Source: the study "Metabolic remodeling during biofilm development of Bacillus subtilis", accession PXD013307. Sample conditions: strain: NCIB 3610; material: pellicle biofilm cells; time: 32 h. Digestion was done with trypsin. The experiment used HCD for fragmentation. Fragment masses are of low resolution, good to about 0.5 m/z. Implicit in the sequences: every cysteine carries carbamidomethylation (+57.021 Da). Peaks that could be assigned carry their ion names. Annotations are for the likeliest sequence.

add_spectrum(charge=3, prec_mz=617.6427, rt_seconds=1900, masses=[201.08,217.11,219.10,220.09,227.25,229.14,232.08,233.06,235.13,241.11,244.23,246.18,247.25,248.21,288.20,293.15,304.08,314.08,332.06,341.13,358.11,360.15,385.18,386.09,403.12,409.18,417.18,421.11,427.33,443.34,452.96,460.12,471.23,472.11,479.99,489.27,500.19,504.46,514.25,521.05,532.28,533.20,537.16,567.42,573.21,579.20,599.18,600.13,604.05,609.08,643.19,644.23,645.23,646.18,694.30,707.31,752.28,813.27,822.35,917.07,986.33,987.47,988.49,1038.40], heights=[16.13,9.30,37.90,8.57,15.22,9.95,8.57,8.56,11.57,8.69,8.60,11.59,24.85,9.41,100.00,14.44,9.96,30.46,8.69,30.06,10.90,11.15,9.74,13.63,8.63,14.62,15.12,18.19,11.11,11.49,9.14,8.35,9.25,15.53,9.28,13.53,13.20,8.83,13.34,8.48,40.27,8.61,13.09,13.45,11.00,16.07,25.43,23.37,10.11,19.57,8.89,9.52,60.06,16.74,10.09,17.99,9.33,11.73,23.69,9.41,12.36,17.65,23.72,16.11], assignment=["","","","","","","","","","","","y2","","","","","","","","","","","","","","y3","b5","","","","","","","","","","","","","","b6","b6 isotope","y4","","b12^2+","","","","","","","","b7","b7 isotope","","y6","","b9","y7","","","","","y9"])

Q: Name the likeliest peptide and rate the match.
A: KGSGSDIPASEDGLQYVK (very strong)